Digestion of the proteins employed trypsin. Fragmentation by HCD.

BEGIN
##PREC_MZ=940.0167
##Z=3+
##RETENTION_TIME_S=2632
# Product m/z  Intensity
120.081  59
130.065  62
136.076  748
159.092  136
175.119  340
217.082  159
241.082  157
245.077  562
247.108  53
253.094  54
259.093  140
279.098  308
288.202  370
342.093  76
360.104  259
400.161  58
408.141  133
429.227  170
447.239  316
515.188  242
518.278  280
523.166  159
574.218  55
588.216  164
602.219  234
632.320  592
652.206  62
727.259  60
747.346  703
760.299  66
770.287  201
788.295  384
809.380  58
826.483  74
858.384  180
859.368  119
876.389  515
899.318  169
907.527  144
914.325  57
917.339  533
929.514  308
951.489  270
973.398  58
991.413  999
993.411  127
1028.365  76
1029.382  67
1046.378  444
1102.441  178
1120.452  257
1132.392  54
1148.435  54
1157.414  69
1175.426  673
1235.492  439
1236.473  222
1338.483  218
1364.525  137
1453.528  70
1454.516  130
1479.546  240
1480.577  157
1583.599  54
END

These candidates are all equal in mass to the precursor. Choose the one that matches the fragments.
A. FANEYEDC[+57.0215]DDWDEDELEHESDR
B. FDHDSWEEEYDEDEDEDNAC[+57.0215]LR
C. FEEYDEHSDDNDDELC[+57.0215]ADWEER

Answer: B

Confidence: very strong, 99%
Interpreted peaks:
136.076: imm(Y)
1175.426: b9
917.339: b7
1046.378: b8
788.295: b6
288.202: y2
175.119: y1
360.104: int. DED
515.188: b4
602.219: b5
1236.473: y10
1338.483: b10
770.287: b6-H2O
899.318: b7-H2O
588.216: b9++
523.166: int. YDED
159.092: imm(W)
408.141: int. EYD
859.368: y7-H2O
1028.365: b8-H2O
342.093: int. DED-H2O
1453.528: b11
1157.414: b9-H2O
760.299: a6
727.259: b11++
120.081: imm(F)
400.161: b3